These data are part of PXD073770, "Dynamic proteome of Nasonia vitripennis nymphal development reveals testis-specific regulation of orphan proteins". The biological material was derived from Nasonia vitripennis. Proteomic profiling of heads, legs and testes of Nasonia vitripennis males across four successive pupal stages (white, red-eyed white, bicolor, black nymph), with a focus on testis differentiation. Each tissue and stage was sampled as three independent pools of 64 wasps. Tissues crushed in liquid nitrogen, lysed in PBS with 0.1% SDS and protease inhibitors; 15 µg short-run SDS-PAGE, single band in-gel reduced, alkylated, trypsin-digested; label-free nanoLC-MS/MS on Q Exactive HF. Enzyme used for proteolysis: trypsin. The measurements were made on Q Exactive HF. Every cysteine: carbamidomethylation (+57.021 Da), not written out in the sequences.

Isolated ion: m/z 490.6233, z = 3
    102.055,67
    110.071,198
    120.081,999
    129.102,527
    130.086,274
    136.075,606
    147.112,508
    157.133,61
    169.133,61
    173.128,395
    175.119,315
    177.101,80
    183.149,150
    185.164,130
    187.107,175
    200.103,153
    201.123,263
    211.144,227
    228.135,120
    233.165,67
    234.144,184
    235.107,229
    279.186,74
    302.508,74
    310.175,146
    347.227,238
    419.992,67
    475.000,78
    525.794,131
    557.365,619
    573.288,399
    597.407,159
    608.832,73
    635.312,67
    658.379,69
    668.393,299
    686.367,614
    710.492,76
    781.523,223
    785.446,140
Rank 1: KELSDIVQPIISK
Confidence: 99%
Modified residues: none; Chemical formula: C66H116N16O21; Mass error: -1.4 ppm; Cleavages seen: 7 of 12; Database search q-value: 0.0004; Residues the ladder does not order: K1-D5, P9-I10
Peak labels:
102.055 → Imm-E
129.102 → y1-H2O
130.086 → y1-NH3
147.112 → y1
234.144 → y2
279.186 → y5^2
347.227 → y3
557.365 → y5
573.288 → b5
658.379 → a6
668.393 → y6-NH3
686.367 → b6
785.446 → b7